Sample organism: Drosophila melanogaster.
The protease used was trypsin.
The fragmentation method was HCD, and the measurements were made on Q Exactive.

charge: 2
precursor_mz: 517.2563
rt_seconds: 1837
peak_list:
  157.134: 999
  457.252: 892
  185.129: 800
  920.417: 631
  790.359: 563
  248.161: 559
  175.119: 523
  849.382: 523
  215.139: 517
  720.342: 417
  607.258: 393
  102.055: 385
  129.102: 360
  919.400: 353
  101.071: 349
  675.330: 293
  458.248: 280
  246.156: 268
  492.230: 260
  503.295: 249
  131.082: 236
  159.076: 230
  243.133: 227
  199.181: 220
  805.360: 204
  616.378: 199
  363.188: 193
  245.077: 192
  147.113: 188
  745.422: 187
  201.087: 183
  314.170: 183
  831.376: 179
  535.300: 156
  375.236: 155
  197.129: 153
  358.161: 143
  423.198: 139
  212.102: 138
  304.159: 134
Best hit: LAELDEDTK
How sure: firm, 99%
Alternative assignments: -
PTMs: none
Chemical formula: C43H72N10O19
Mass error: +0.5 ppm
Bond coverage: 8 of 8
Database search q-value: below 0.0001
Protein: Kinesin-like kinetochore motor protein CENP-meta (cmet, Q9NCG0)
Location: 1180-1188
Organism: Drosophila melanogaster
Neutral mass: 1032.498 Da
Stretches of unproven order: none
Assignments: 147.113 = y_1 | 248.161 = y_2 | 363.188 = y_3 | 492.230 = y_4 | 607.258 = y_5 | 720.342 = y_6 | 849.382 = y_7 | 920.417 = y_8 | 185.129 = b_2 | 314.170 = b_3 | 129.102 = y_1-H2O | 831.376 = y_7-H2O | 157.134 = a_2 | 201.087 = int. AE | 215.139 = int. EL-CO | 243.133 = int. EL | 245.077 = int. DE | 358.161 = int. ELD | 102.055 = imm E